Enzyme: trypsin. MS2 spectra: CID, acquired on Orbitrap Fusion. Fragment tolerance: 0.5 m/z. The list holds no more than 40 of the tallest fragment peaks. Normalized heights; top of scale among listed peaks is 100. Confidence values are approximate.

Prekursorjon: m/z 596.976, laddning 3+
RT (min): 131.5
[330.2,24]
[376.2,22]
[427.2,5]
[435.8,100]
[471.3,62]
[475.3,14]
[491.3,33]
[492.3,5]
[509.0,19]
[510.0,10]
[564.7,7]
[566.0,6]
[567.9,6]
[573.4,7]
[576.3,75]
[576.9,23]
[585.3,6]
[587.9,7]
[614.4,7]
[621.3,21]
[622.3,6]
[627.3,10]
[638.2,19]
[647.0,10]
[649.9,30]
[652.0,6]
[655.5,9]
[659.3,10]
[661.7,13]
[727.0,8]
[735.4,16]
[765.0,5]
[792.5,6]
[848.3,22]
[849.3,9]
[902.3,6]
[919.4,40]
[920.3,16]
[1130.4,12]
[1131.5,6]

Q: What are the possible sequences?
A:
  DGFFGNPLAPNPADK[+229.1629] (confidence 99%)

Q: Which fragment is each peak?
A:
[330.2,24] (y4 2+)
[376.2,22] (y1)
[427.2,5] (?)
[435.8,100] (y6 2+)
[471.3,62] (y7 2+)
[475.3,14] (?)
[491.3,33] (y2)
[492.3,5] (y2 isotope)
[509.0,19] (b10 2+)
[510.0,10] (?)
[564.7,7] (?)
[566.0,6] (b11 2+)
[567.9,6] (?)
[573.4,7] (?)
[576.3,75] (y9 2+)
[576.9,23] (?)
[585.3,6] (?)
[587.9,7] (?)
[614.4,7] (b12 2+)
[621.3,21] (b6-NH3)
[622.3,6] (b6-NH3 isotope)
[627.3,10] (?)
[638.2,19] (b6)
[647.0,10] (?)
[649.9,30] (b13 2+)
[652.0,6] (?)
[655.5,9] (?)
[659.3,10] (y4)
[661.7,13] (y11 2+)
[727.0,8] (?)
[735.4,16] (y12 2+ or b7)
[765.0,5] (?)
[792.5,6] (?)
[848.3,22] (b8)
[849.3,9] (b8 isotope)
[902.3,6] (b9-NH3)
[919.4,40] (b9)
[920.3,16] (b9 isotope)
[1130.4,12] (b11)
[1131.5,6] (b11 isotope)

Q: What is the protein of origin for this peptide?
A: Laminin subunit gamma-1 (LAMC1, P11047), residues 866 to 880.

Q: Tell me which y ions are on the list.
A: y1, y2, y4, y6, y7, y9 and y11.

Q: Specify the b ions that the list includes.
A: b6, b8, b9, b10, b11, b12 and b13.